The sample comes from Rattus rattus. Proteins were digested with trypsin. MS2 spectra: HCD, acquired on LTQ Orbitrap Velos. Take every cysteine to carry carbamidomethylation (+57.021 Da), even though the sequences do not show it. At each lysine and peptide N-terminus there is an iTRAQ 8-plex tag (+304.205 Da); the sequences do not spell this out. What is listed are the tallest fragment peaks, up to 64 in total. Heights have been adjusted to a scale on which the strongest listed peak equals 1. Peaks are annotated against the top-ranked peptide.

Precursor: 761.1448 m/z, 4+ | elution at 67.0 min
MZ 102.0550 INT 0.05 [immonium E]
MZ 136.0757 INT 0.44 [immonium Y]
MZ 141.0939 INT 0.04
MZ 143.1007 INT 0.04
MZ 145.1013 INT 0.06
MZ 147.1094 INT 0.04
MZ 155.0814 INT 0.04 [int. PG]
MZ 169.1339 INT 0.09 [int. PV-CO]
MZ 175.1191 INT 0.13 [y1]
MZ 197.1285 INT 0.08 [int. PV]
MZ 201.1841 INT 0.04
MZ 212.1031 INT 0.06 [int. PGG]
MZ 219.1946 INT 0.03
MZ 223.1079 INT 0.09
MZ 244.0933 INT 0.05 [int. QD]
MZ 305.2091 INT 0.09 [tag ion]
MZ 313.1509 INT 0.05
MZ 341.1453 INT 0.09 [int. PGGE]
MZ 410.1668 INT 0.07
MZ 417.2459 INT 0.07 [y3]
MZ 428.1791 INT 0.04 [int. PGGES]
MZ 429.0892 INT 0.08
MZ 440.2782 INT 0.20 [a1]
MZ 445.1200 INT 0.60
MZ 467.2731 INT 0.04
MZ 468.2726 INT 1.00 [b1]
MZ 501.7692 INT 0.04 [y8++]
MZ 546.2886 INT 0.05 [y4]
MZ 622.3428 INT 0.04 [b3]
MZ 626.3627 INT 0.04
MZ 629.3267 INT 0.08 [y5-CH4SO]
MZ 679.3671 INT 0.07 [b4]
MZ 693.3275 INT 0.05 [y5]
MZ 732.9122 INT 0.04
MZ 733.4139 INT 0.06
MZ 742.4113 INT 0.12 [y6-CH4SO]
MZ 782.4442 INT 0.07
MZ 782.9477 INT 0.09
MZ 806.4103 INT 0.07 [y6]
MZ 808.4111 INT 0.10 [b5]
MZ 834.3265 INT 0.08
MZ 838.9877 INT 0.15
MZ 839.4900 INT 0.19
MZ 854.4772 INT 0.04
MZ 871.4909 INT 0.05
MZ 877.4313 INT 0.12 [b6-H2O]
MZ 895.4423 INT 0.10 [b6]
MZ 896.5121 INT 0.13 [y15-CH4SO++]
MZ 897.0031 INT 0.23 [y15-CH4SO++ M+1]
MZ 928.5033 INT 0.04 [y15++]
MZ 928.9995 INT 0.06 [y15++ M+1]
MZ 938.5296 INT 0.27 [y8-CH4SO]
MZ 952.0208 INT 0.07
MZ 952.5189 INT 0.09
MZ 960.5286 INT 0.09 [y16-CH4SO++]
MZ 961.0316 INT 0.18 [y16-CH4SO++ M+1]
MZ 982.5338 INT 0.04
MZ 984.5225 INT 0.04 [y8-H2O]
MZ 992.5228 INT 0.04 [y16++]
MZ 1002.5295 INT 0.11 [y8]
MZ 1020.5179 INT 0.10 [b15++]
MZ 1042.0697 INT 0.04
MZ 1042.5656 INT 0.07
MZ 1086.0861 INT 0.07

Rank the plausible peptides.
YPGGESYQDLVQRLEPVIM[Oxidation]ELER (confidence 99%)

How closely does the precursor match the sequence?
Taking 761.1443 as the calculated m/z, the error equals +0.6 ppm.

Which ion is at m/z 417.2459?
The ion observed at m/z 417.2459 is y3. It represents the last 3 residues (LER), charge 1+.

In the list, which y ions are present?
y1, y3, y4, y5, y6, y8, y15 and y16.